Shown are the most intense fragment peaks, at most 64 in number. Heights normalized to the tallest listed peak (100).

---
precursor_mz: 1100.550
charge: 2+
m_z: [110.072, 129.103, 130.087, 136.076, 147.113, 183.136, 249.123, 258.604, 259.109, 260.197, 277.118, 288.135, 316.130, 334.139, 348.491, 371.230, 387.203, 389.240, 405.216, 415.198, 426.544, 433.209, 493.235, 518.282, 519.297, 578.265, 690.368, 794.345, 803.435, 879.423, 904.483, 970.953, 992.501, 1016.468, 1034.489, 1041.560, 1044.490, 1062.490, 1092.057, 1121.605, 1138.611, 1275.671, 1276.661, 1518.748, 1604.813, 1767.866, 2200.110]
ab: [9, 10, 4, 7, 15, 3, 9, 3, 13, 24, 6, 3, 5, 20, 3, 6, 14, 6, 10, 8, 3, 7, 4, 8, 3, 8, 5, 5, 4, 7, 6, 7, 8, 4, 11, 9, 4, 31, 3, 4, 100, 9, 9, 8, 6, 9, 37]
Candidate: EFGVYSELHPHTLTAEEIK (99%)
Elemental formula: C100H150N24O32
Bonds covered: 12 of 18
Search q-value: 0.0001
Source protein: GMP synthase [glutamine-hydrolyzing] (guaA, P29727)
Position in protein: 28-46
Observed mass: 2199.085 Da
Peak labels: 110.072 [Imm-H] | 129.103 [y1-H2O] | 130.087 [y1-NH3] | 136.076 [Imm-Y] | 147.113 [y1] | 249.123 [a2] | 259.109 [b2-H2O] | 260.197 [y2] | 277.118 [b2] | 316.130 [b3-H2O] | 334.139 [b3] | 371.230 [y3-H2O] | 389.240 [y3] | 405.216 [a4] | 415.198 [b4-H2O] | 433.209 [b4] | 518.282 [y4] | 578.265 [b5-H2O] | 690.368 [y6] | 794.345 [b7-H2O] | 970.953 [b17(2+)] | 1034.489 [a9] | 1041.560 [y9] | 1044.490 [b9-H2O] | 1062.490 [b9] | 1138.611 [y10] | 1275.671 [y11] | 1604.813 [y14]

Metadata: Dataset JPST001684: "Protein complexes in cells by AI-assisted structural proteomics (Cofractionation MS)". The sample is from Bacillus subtilis subsp. subtilis str. 168. Recorded for this sample: strain: 168. The proteins were cleaved with trypsin. Acquisition instrument: Q Exactive.